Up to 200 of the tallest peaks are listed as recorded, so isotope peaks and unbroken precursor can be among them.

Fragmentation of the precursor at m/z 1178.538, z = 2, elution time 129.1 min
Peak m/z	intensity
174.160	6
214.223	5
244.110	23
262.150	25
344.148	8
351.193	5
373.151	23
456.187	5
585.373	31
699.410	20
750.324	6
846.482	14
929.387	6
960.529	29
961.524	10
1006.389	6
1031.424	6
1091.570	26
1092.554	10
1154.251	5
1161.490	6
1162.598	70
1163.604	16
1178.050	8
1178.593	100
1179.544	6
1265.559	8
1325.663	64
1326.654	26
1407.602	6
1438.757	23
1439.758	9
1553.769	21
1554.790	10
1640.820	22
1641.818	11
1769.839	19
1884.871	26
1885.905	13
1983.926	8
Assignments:
262.15,y2 +SR
585.37,y5 +PII
699.41,y6 +N
846.48,y7 +F
960.53,y8 +N
1091.57,y9 +M
1162.60,y10 +A
1325.66,y11 +Y
1438.76,y12 +L
1553.77,y13 +D
1640.82,y14 +S
1769.84,y15 +E
1884.87,y16 +D
1983.93,y17 +V
244.11,b2 +GW
373.15,b3 +E
1031.42,b9
961.52,y8 iso1
1163.60,y10 iso1
1439.76,y12 iso1
1641.82,y14 iso1
Candidate: GWEVDESDLYAMNFNPIISR (prob. 90%)
Modifications: none
Formula: C105H154N26O34S
Monoisotopic mass: 2355.0841 Da
Matched intensity: 67%
Backbone bonds with an ion: 15 of 19
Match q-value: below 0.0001
Residues whose order the peaks leave open: G1-W2, P16-I18, S19-R20

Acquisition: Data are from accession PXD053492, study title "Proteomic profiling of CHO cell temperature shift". The biological material was derived from Cricetulus griseus. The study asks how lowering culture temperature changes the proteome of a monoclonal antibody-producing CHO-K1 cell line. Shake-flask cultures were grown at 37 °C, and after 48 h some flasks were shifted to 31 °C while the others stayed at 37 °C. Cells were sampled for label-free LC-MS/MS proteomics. Sample conditions: strain: CHO-K1 (monoclonal antibody producing); material: cells; medium: SFM-II; treatment: temperature shift to 31 °C. Digestion: trypsin. Instrument: Orbitrap Eclipse (fragmentation by HCD).